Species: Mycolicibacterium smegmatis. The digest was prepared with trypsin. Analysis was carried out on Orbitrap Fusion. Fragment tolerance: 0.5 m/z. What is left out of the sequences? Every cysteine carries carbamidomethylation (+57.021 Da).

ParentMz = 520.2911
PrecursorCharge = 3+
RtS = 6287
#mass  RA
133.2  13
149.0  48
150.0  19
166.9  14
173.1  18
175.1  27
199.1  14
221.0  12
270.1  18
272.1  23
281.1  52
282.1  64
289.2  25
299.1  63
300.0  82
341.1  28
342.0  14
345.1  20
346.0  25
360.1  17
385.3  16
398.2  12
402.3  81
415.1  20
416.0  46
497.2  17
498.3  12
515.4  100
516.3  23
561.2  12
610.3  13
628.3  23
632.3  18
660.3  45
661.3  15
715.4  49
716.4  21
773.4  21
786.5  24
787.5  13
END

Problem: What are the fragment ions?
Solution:
- y1, 175.1
- y2-NH3, 272.1
- y2, 289.2
- y3, 402.3
- b4-H2O, 415.1
- y4, 515.4
- y4 13C, 516.3
- b6, 561.2
- y5, 628.3
- b7, 660.3
- b7 13C, 661.3
- y6, 715.4
- y6 13C, 716.4
- b8, 773.4
- y7, 786.5
- y7 13C, 787.5

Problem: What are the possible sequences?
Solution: YPGDAGVLASLLLNR
Match probability: 0.99

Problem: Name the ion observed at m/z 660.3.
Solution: The peak at m/z 660.3 comes from b7, that is, the first 7 residues (YPGDAGV), charge 1+.

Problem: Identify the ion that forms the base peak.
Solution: That's y4 at m/z 515.4, in other words the last 4 residues (LLNR), charge 1+.

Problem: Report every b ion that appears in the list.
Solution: b6, b7 and b8.

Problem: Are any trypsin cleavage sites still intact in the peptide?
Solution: Count: 0.